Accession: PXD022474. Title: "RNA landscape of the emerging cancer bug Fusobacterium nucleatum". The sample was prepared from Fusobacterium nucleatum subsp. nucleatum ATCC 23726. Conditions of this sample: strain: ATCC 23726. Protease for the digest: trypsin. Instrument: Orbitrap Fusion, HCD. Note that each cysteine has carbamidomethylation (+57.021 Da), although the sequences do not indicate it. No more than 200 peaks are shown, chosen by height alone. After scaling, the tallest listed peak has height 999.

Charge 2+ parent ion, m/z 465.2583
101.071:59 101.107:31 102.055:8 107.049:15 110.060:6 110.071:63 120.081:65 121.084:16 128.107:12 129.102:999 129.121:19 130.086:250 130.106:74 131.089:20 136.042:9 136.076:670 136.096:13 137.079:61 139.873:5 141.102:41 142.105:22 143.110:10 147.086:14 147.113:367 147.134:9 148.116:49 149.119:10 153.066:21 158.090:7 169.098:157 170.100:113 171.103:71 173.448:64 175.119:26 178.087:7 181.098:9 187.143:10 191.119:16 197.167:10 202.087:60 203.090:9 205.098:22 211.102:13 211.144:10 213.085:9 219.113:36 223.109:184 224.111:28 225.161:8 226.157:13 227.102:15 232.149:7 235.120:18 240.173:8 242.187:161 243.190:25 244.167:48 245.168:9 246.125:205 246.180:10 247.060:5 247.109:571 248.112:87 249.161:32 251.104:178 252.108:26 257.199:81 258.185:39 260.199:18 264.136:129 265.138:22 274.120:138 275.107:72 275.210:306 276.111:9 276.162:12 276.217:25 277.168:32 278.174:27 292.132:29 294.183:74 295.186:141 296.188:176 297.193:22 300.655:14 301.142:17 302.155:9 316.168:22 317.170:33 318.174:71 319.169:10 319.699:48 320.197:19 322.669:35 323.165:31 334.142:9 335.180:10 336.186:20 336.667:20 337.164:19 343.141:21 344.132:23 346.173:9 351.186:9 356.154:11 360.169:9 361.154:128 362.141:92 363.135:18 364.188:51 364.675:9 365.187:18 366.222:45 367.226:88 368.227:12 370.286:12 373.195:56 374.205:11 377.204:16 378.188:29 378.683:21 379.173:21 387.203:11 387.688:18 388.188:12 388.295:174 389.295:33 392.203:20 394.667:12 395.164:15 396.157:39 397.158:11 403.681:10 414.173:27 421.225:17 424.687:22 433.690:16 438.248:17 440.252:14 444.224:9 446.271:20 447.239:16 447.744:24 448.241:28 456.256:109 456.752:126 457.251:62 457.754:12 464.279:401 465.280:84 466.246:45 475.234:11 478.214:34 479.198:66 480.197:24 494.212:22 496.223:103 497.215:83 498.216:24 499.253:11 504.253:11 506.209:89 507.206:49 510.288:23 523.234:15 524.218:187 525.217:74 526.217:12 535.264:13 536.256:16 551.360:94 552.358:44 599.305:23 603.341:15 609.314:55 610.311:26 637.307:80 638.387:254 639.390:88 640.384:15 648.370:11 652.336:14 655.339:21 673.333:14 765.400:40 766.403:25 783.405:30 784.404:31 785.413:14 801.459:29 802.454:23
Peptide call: QYSYLKK
ID confidence: very high
Modified residues: none
Molecular formula: C44H68N10O12
Calculated mass: 928.5018 Da
Precursor error: +0.2 ppm
Bonds covered: 6 of 6
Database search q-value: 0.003
Observed mass: 928.502 Da
Residues whose order the peaks leave open: none
Fragment assignments: 147.113 (y1), 275.210 (y2), 388.295 (y3), 551.360 (y4), 638.387 (y5), 319.699 (y5^2), 801.459 (y6), 292.132 (b2), 783.405 (b6), 392.203 (b6^2), 129.102 (y1-18), 130.086 (y1-17), 257.199 (y2-18), 258.185 (y2-17), 370.286 (y3-18), 274.120 (b2-18), 275.107 (b2-17), 361.154 (b3-18), 362.141 (b3-17), 524.218 (b4-18), 637.307 (b5-18), 765.400 (b6-18), 101.071 (a1), 264.136 (a2), 456.256 (precursor-18^2), 456.752 (precursor-17^2), 223.109 (int(YS-28)), 242.187 (int(LK)), 251.104 (int(YS)), 364.188 (int(SYL)), 101.107 (imm(K)), 136.076 (imm(Y)), 130.106 (y1-18 iso1), 131.089 (y1-17 iso1), 137.079 (imm(Y) iso1), 148.116 (y1 iso1), 149.119 (y1 iso2), 224.111 (int(YS-28) iso1), 243.190 (int(LK) iso1), 252.108 (int(YS) iso1), 265.138 (a2 iso1), 276.111 (b2-17 iso1), 320.197 (y5^2 iso1), 389.295 (y3 iso1), 457.251 (precursor-17^2 iso1), 457.754 (precursor-17^2 iso2), 525.217 (b4-18 iso1), 526.217 (b4-18 iso2), 552.358 (y4 iso1), 639.390 (y5 iso1), 766.403 (b6-18 iso1)